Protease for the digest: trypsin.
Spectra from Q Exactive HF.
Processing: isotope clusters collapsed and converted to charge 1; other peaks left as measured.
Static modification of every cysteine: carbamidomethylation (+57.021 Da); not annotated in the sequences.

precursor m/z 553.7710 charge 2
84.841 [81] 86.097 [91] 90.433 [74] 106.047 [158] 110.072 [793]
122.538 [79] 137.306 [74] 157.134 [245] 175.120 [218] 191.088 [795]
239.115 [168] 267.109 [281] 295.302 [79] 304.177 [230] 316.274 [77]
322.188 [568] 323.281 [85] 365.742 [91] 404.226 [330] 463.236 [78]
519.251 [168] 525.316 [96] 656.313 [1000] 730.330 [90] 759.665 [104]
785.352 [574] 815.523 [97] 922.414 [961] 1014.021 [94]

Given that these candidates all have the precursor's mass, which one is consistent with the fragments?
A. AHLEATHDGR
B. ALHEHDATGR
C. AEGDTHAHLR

B, namely ALHEHDATGR.

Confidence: near certain, 99%
Peak annotations: L/I immonium = 86.10, H immonium = 110.07, a2 = 157.13, y1 = 175.12, HE-CO internal = 239.12, HE internal = 267.11, b3-H2O = 304.18, b3 = 322.19, y4 = 404.23, y5 = 519.25, y6 = 656.31, y7 = 785.35, y8 = 922.41